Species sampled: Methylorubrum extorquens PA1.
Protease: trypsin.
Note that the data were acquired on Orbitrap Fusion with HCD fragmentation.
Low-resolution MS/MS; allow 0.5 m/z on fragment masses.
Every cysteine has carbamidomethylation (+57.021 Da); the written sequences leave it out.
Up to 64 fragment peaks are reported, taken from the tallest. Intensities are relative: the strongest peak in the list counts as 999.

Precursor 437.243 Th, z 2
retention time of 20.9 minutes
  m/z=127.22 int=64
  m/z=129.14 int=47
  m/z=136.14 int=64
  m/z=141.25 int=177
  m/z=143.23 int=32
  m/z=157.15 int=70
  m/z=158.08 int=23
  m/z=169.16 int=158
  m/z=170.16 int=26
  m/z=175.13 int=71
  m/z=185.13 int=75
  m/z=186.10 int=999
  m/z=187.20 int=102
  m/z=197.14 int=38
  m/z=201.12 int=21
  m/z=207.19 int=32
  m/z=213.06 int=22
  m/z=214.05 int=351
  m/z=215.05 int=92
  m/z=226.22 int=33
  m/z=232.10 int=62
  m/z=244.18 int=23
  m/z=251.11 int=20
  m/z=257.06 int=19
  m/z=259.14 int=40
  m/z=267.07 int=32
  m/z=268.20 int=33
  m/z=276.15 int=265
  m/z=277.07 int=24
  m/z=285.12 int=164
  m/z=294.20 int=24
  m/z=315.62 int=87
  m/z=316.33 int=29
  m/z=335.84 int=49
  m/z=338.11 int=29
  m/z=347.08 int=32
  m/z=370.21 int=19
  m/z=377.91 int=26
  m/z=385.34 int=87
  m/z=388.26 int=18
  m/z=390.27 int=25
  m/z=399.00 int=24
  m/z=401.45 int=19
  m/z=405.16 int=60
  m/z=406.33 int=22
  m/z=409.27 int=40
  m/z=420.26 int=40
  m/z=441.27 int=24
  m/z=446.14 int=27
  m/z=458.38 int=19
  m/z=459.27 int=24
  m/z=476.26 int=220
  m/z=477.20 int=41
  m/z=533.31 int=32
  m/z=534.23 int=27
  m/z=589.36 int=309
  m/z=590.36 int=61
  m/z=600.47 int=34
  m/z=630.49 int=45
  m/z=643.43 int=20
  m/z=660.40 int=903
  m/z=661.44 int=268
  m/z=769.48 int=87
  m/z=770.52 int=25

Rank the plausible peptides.
  NVALAETR: 0.99

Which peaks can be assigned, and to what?
186.10 a2; 660.40 y6; 214.05 b2; 589.36 y5; 661.44 y6 isotope; 276.15 y2; 476.26 y4; 285.12 b3; 175.13 y1; 157.15 y1-H2O; 590.36 y5 isotope; 405.16 y3; 477.20 y4 isotope; 259.14 y2-NH3; 197.14 b2-NH3; 268.20 b3-NH3; 267.07 b3-H2O; 441.27 a5; 459.27 y4-NH3; 406.33 y3 isotope; 643.43 y6-NH3